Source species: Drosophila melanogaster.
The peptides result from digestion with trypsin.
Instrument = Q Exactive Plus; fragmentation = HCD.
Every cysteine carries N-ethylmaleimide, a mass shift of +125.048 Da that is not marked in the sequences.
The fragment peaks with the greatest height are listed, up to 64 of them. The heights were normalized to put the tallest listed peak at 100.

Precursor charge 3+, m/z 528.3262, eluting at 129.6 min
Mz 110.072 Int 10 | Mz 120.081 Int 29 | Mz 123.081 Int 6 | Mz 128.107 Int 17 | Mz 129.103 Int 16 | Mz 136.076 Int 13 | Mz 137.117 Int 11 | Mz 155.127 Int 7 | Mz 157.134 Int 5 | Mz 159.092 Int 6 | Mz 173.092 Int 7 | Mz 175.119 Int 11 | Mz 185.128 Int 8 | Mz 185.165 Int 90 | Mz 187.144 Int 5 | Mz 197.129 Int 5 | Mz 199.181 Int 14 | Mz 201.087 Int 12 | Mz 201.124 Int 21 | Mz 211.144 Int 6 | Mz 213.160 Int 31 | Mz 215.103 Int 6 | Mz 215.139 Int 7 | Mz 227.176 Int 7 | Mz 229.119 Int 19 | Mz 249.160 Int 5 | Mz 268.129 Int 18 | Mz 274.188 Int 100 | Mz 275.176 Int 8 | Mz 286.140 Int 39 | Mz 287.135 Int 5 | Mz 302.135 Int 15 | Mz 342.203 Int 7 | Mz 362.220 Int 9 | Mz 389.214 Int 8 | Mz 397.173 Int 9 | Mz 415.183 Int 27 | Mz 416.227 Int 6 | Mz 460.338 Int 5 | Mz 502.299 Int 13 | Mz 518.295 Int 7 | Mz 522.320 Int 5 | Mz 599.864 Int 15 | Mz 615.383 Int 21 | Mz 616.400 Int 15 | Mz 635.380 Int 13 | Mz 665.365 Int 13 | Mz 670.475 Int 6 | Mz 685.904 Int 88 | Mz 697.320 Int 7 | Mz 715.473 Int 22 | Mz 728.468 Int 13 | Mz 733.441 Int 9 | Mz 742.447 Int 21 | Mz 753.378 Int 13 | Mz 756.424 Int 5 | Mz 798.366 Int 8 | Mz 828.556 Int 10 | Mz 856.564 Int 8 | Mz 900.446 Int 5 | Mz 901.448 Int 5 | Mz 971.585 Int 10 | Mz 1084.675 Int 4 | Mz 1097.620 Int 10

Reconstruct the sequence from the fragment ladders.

For precursor m/z 528.3262 and charge 3+: neutral mass 1581.957 Da.

y fragments, read from the C-terminus, starting with one water and one proton (19.018):
y1 175.119: +156.101 = R
y2 274.188: +99.069 = V
y3 389.214: +115.026 = D
y4 502.299: +113.085 = L/I
y5 615.383: +113.084 = L/I
y6 728.468: +113.085 = L/I
y7 856.564: +128.096 = K
y8 971.585: +115.021 = D
y9 1084.675: +113.090 = L/I
Last y ion to MH+: 498.29 = an unassigned stretch

These steps get as far as (498.29 Da)LDKLLLDVR, leaving the gaps open. Each L may be isoleucine.

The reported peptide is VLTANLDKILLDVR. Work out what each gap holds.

VLTAN accounts for the 498.29 gap (calc. 498.280).
Peptide mass: 1581.945 Da (calculated).

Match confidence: 0.99
Ion assignments: 173.092 internal TA, 175.119 y(1), 185.165 a(2), 187.144 internal LT-CO, 197.129 internal LT-H2O, 199.181 internal IL-CO, 201.124 internal LD-CO, 213.160 b(2), 215.103 internal DV, 215.139 internal LT, 227.176 internal IL, 229.119 internal LD, 274.188 y(2), 287.135 internal TAN, 342.203 internal LLD, 389.214 y(3), 502.299 y(4), 522.320 precursor-H2O^3, 599.864 y(10)^2, 615.383 y(5), 635.380 y(11)^2, 685.904 y(12)^2, 728.468 y(6), 733.441 y(13)-H2O^2, 742.447 y(13)^2, 856.564 y(7), 971.585 y(8), 1084.675 y(9)